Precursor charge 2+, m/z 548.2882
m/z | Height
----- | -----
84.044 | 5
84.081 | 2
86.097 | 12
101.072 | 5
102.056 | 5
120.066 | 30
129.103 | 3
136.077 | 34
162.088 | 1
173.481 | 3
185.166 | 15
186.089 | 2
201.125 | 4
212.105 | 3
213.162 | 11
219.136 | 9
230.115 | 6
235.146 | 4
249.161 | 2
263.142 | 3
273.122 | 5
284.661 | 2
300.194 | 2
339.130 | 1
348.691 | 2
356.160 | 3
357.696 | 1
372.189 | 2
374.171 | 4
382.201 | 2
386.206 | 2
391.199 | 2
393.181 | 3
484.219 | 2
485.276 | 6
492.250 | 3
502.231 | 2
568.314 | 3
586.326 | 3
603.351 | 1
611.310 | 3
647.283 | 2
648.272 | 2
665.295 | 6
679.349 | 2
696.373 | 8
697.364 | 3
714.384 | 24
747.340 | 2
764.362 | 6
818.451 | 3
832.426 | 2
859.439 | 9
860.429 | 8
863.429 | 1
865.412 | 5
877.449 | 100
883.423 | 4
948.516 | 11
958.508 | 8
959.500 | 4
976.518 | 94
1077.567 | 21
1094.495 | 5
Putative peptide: VLSGQTQYVT
Certainty: firm
Mods: none
Share of listed intensity explained: 83%
Backbone bonds with an ion: 7 of 9
Source protein: Transcription factor Sp1 (SP1, P08047)
Protein positions: 245-254
Fragment matches:
120.07 → y1 +T
219.14 → y2 +V
382.20 → y3 +Y
611.31 → y5 +TQ
883.42 → y8 +SGQ
213.16 → b2 +VL
300.19 → b3 +S
485.28 → b5 +GQ
586.33 → b6 +T
714.38 → b7 +Q
877.45 → b8 +Y
976.52 → b9 +V
102.06 → y1-H2O
201.13 → y2-H2O
492.25 → y4-H2O
865.41 → y8-H2O
568.31 → b6-H2O
696.37 → b7-H2O
697.36 → b7-NH3
859.44 → b8-H2O
860.43 → b8-NH3
958.51 → b9-H2O
959.50 → b9-NH3
185.17 → a2
186.09 → internal-GQ
212.11 → internal-QT-H2O
230.12 → internal-QT
235.15 → internal-YV-CO
263.14 → internal-YV
273.12 → internal-SGQ
374.17 → internal-SGQT
386.21 → internal-LSGQ
391.20 → internal-QYV
393.18 → internal-TQY
84.04 → immonium Q-NH3
86.10 → immonium L/I
101.07 → immonium Q
136.08 → immonium Y

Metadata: Species of origin: Homo sapiens. Recorded for this sample: run type: fraction series; strain: SK-N-MC expressing HLA-A*02:01; material: cells; health: Ewing sarcoma; treatment: untreated; extract: HLA class I peptides (bb7.2 immunoprecipitation); fraction: 2. Undigested sample; no protease applied. What were the spectra measured on? Orbitrap Fusion.